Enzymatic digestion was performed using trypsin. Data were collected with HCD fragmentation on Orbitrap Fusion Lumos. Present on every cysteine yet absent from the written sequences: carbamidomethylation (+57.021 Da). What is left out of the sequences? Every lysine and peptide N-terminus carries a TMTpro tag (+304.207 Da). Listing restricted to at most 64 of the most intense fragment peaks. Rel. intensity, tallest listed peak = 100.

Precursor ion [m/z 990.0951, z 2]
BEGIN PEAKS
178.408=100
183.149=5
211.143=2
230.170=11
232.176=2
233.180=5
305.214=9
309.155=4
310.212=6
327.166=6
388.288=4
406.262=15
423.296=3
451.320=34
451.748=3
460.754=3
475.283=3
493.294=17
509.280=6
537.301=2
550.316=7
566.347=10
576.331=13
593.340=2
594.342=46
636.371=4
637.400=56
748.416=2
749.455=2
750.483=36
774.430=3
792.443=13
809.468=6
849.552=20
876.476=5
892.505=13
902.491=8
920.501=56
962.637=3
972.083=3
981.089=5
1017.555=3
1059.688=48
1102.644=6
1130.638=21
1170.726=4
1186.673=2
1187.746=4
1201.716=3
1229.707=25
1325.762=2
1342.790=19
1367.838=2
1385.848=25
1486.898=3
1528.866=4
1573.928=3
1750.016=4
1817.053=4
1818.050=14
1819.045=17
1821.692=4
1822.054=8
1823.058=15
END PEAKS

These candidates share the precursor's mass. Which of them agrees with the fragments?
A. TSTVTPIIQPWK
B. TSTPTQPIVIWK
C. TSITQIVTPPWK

B fits best. Per candidate, the matched b and y ions number 10 for A, 20 for B and 8 for C.

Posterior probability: 99%
Annotated peaks:
183.149 → int(PI-CO)
211.143 → int(PI)
305.214 → whole tag
309.155 → int(PTQ-H2O)
310.212 → int(PIV)
327.166 → int(PTQ)
406.262 → b1
423.296 → int(PIVI)
451.320 → y1
475.283 → b2-H2O
493.294 → b2
537.301 → int(PTQPI)
566.347 → a3
576.331 → b3-H2O
594.342 → b3
636.371 → int(PTQPIV)
637.400 → y2
750.483 → y3
774.430 → b5-H2O
792.443 → b5
849.552 → y4
892.505 → a6
902.491 → b6-H2O
920.501 → b6
962.637 → y5
981.089 → precursor-H2O^2
1017.555 → b7
1059.688 → y6
1102.644 → a8
1130.638 → b8
1170.726 → y7-NH3
1187.746 → y7
1201.716 → a9
1229.707 → b9
1325.762 → b10-NH3
1342.790 → b10
1367.838 → y9-H2O
1385.848 → y9
1486.898 → y10
1528.866 → b11
1573.928 → y11